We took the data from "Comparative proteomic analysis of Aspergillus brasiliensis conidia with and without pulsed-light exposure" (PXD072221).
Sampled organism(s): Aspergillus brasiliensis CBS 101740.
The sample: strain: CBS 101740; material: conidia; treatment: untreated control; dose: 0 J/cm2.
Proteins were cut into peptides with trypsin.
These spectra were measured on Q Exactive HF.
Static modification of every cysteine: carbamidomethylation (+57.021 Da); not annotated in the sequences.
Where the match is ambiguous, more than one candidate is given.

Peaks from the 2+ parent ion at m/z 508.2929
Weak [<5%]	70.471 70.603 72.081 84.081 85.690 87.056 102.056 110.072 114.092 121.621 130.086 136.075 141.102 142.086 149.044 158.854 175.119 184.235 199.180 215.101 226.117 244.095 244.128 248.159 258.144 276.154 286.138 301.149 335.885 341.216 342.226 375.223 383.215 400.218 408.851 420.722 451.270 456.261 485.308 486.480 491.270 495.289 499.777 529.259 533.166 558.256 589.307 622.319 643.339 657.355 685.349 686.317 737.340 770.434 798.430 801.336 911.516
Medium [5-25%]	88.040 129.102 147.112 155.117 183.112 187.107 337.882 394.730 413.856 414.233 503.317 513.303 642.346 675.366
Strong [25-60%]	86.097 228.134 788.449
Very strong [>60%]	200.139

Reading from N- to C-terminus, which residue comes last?
The residue is lysine (K).

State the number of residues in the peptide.
Length: 9 residues.

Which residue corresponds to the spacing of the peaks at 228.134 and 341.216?
The spacing comes out at 113.082. That corresponds to leucine or isoleucine (L/I), residue mass 113.084.

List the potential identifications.
NILGDKVEK
Certainty: confident
Alternatives: none

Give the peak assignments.
* 147.112 = y1
* 276.154 = y2
* 375.223 = y3
* 503.317 = y4
* 675.366 = y6
* 788.449 = y7
* 394.730 = y7^2
* 451.270 = y8^2
* 228.134 = b2
* 341.216 = b3
* 129.102 = y1-H2O
* 130.086 = y1-NH3
* 258.144 = y2-H2O
* 485.308 = y4-H2O
* 657.355 = y6-H2O
* 770.434 = y7-H2O
* 87.056 = a1
* 200.139 = a2
* 499.777 = p-NH3^2
* 244.128 = internal DK
* 286.138 = internal LGD
* 301.149 = internal GDK
* 400.218 = internal GDKV
* 414.233 = internal LGDK
* 72.081 = Imm-V
* 84.081 = Imm-K-NH3
* 86.097 = Imm-L/I
* 88.040 = Imm-D
* 102.056 = Imm-E

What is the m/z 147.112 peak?
The annotation at m/z 147.112 is y1, which stands for the last residue (K), charge 1+.

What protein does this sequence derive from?
Histidine kinase/HSP90-like ATPase domain-containing protein (ASPBRDRAFT_131464, A0A1L9UCE4), residues 550 to 558.

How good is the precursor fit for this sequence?
Calc. m/z 508.2928, error +0.3 ppm.